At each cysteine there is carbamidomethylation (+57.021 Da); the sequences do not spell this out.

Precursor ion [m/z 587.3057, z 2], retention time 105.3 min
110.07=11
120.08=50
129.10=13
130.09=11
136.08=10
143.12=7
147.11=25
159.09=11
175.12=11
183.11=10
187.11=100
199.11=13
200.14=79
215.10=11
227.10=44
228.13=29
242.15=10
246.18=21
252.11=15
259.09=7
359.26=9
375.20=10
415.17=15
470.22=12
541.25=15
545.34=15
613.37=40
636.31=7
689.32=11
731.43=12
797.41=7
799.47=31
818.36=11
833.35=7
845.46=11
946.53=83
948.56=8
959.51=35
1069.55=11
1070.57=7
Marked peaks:
147.11  y1 +K
246.18  y2 +V
359.26  y3 +I
545.34  y4 +W
731.43  y5 +W
845.46  y6 +N
959.51  y7 +N
215.10  b2 +DV
129.10  y1-H2O
130.09  y1-NH3
187.11  a2
415.17  int(NNW)
159.09  immonium W
Best candidate: DVNNWWIVK
Assignment confidence: almost certain
Modifications: none
Precursor mass error: -0.8 ppm
Matched intensity: 34%
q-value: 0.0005
Order not fixed by the main ion series: D1-V2

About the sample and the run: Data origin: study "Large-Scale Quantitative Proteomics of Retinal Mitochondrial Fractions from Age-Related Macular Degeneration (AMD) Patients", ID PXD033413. Taxonomy: Homo sapiens. The sample: material: retinal pigment epithelium, organelle-enriched fraction; clinical group: no AMD (Minnesota Grading System stage 1). The proteins underwent trypsin digestion. Recorded on Orbitrap Fusion Lumos.